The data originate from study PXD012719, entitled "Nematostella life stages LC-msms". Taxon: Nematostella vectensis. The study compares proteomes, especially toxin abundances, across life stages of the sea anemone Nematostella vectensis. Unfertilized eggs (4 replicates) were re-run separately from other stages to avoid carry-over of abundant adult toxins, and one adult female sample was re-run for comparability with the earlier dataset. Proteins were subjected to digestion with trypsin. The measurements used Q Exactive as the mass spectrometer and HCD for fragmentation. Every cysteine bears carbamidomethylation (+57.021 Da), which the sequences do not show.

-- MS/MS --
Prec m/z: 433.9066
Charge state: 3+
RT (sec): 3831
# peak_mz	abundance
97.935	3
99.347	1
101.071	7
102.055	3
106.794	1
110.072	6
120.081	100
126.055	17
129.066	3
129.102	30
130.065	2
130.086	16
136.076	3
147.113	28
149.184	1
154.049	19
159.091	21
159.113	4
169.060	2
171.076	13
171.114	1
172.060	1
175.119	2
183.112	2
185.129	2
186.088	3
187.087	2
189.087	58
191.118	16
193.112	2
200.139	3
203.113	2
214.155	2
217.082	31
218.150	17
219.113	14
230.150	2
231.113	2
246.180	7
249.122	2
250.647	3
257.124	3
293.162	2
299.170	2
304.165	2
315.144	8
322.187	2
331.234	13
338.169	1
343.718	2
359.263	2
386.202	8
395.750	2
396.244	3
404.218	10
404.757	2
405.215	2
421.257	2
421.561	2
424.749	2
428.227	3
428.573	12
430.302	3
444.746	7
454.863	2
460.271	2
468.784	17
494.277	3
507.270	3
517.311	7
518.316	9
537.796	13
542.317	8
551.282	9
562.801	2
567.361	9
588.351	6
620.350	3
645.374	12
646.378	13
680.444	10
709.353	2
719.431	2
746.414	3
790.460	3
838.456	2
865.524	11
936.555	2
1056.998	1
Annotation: 101.071 Imm-Q; 102.055 Imm-E; 110.072 Imm-H; 120.081 Imm-F; 129.066 AG internal; 129.102 y1-H2O; 130.086 y1-NH3; 147.113 y1; 185.129 AI internal; 186.088 GQ internal; 189.087 a2; 191.118 FA-CO internal; 217.082 b2; 219.113 FA internal; 246.180 y2; 257.124 AGQ internal; 299.170 GQI internal; 322.187 IHA internal; 359.263 y3; 396.244 y7-NH3^2; 404.757 y7^2; 421.257 HAIV internal; 424.749 y8-NH3^2; 428.227 parent-NH3^3; 430.302 y4; 460.271 y9-NH3^2; 468.784 y9^2; 542.317 y10^2; 567.361 y5; 680.444 y6; 865.524 y8; 936.555 y9
Rank 1: SEFAGQIHAIVK
ID confidence: 99%
PTMs: none
Molecular formula: C59H94N16O17
Mass error: -0.2 ppm
Explained intensity: 58%
Bonds covered: 10 of 11
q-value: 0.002
From protein: Vitellogenin (NEMVEDRAFT_v1g205229, A7S177)
Residues: 323-334
Taxon: Nematostella vectensis
Specificity: one end was not made by the enzyme